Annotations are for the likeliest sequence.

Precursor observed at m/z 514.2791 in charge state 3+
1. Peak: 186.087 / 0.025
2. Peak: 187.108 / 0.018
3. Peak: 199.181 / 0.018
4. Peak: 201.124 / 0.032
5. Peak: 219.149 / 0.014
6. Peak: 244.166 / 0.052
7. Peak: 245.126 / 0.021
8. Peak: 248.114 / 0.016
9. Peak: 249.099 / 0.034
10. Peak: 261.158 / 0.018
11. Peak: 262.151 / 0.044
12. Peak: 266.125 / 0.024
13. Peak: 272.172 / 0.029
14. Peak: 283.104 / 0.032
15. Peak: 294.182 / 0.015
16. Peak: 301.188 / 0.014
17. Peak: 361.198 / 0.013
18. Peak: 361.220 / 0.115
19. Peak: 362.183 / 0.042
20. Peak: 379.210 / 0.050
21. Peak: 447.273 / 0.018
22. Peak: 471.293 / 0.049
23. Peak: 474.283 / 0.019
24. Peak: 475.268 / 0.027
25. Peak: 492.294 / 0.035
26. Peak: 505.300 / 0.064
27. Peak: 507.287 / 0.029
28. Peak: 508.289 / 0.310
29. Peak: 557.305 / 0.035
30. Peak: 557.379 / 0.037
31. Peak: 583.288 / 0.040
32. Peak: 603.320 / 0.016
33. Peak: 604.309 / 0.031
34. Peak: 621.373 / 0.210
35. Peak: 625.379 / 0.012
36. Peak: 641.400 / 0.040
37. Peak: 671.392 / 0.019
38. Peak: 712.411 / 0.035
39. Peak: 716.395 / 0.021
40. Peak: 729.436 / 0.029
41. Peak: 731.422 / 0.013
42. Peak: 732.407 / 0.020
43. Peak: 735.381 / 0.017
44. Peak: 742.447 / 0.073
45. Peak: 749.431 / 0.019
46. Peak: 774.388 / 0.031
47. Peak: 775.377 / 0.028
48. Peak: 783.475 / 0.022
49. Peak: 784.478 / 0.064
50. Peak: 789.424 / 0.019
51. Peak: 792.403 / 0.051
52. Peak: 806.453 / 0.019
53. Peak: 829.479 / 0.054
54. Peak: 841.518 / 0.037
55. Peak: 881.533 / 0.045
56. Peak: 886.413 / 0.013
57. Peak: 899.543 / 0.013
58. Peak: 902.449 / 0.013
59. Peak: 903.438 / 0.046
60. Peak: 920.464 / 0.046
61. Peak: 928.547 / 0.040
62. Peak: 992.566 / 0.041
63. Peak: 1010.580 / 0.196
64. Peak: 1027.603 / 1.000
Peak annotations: 262.151 (y2 +SR); 361.220 (y3 +V); 508.289 (y4 +F); 621.373 (y5 +L); 749.431 (y6 +Q); 806.453 (y7 +G); 266.125 (b2 +QH); 379.210 (b3 +L); 492.294 (b4 +I); 735.381 (b6 +EN); 792.403 (b7 +G); 920.464 (b8 +Q); 245.126 (y2-NH3); 731.422 (y6-H2O); 732.407 (y6-NH3); 789.424 (y7-NH3); 248.114 (b2-H2O); 249.099 (b2-NH3); 361.198 (b3-H2O); 362.183 (b3-NH3); 474.283 (b4-H2O); 475.268 (b4-NH3); 604.309 (b5-NH3); 774.388 (b7-H2O); 775.377 (b7-NH3); 902.449 (b8-H2O); 903.438 (b8-NH3)
Proposed sequence: QHLIENGQLFVSR (99%)
Modifications: none
Chemical formula: C68H109N21O20
Error: -0.2 ppm
Explained intensity: 36%
Cleavages seen: 9 of 12
Precursor neutral mass: 1539.815 Da
Order not shown by the fragments: Q1-H2, E5-N6, S12-R13

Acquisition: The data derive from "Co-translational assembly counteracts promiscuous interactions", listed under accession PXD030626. Origin (species): Saccharomyces cerevisiae. Conditions of this sample: material: affinity pull-down eluate. Digestion protease: trypsin. The experiment used Orbitrap Fusion Lumos as its mass spectrometer. Note that fragments of known charge are reported as if singly charged.